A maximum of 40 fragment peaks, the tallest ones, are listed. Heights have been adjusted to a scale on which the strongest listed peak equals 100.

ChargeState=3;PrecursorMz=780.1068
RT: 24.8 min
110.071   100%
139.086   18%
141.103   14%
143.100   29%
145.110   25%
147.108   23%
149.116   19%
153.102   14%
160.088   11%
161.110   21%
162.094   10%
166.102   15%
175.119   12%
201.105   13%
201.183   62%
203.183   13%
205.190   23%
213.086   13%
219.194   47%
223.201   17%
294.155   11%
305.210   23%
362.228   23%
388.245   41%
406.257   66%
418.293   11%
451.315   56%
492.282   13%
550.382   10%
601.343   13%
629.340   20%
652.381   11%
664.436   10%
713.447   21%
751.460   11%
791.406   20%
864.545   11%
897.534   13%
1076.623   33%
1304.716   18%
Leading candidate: (+304.21)-TPPLPSHPMPDLSNVK(+304.21) (99%)
Mods: an iTRAQ 8-plex tag on the N-terminus and an iTRAQ 8-plex tag on K16 | Precursor neutral mass: 2337.299 Da
Labelled peaks:
imm H	110.071
b1	406.257
y1	451.315
y7	1076.623
cleaved tag	305.210
b4	713.447
internal PPLPSH	629.340
y9	1304.716
b6	897.534
internal PPLPS	492.282
y4	751.460
y5	864.545
y2	550.382
y3	664.436

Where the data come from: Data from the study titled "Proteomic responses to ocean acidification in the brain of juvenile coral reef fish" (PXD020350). The sample originates from Acanthochromis polyacanthus. Sample details: material: whole brain; time: juvenile, 5 weeks old; extract: protein, tryptic peptides, SCX fractionated; mixed channels: control and elevated CO2 (short-term, long-term, inter-generational) for sensitive and tolerant parental phenotypes. Proteolytic enzyme: trypsin. The instrument used was Q Exactive HF.